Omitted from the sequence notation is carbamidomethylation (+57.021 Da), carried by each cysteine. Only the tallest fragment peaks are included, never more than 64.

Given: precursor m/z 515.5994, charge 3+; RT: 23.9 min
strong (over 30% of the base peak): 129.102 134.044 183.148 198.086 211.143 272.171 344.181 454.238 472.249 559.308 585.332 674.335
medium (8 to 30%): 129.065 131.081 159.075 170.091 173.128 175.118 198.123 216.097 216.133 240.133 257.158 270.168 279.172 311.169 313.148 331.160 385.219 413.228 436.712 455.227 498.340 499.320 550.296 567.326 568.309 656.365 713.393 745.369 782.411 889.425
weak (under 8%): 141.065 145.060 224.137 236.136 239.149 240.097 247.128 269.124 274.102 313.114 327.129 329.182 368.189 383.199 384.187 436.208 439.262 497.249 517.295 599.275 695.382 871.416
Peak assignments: y1 +D = 134.044; y2 +I = 247.128; y3 +P = 344.181; y5 +SK = 559.308; y6 +D = 674.335; y7 +A = 745.369; y9 +GS = 889.425; b2 +KQ = 257.158; b3 +Q = 385.219; b4 +S = 472.249; b5 +I = 585.332; b6 +A = 656.365; b7 +G = 713.393; y9-H2O = 871.416; y9-H2O(2+) = 436.208; b2-H2O = 239.149; b2-NH3 = 240.133; b3-NH3 = 368.189; b4-H2O = 454.238; b4-NH3 = 455.227; b5-H2O = 567.326; b5-NH3 = 568.309; b7-H2O = 695.382; b8-H2O = 782.411; int AG = 129.065; int SA-CO = 131.081; int SA-H2O = 141.065; int GS = 145.060; int SA = 159.075; int PI-CO = 183.148; int QS-H2O = 198.086; int SK-H2O = 198.123; int PI = 211.143; int QS = 216.097; int SK = 216.133; int SAD = 274.102; int QSI-H2O = 311.169; int DSK-H2O = 313.148; int QSI = 329.182; int DSK = 331.160
Candidates, best first:
* KQQSIAGSADSKPID (99%)
Molecular formula: C64H109N19O25 | Calculated mass: 1543.7842 Da | Error: -5.1 ppm | Source protein: Aminoacyl tRNA synthase complex-interacting multifunctional protein 1 (AIMP1, Q12904) | Order not fixed by the main ion series: K1-Q2, S11-K12

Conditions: Species: Homo sapiens. How were the ions fragmented? By HCD.